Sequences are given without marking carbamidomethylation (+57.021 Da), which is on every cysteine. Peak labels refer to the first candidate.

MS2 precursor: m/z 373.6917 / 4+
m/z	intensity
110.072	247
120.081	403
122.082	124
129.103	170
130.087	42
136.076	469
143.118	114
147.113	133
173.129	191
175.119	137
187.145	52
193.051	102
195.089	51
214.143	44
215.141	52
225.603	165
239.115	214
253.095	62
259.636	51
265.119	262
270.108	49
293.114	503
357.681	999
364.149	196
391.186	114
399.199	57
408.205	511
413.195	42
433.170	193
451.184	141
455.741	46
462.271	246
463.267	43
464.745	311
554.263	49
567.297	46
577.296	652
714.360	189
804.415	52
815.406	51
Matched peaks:
| m/z | ion |
|---|---|
| 175.12 | y1 |
| 462.27 | y4 |
| 577.30 | y5 |
| 714.36 | y6 |
| 357.68 | y6++ |
| 815.41 | y7 |
| 408.21 | y7++ |
| 464.75 | y8++ |
| 293.11 | b2 |
| 364.15 | b3 |
| 451.18 | b4 |
| 399.20 | y7-H2O++ |
| 455.74 | y8-H2O++ |
| 433.17 | b4-H2O |
| 265.12 | a2 |
| 187.15 | internal-LT-CO |
| 215.14 | internal-LT |
| 239.12 | internal-TH |
| 253.10 | internal-HD |
| 110.07 | imm H |
| 136.08 | imm Y |
Leading candidate: YEASILTHDSSIR - 0.99
PTMs: none; Chemical formula: C64H102N18O23; Calculated mass: 1490.7365 Da; Mass error: +0.8 ppm; Matched intensity: 74%; From protein: Fibrinogen gamma chain (FGG, P02679); Precursor neutral mass: 1490.738 Da; Order taken from the database: Y1-E2, S10-I12

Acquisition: This sample is of Homo sapiens origin. Conditions of this sample: material: saliva; clinical group: healthy. The protease here was trypsin. Tandem mass spectra were obtained by HCD.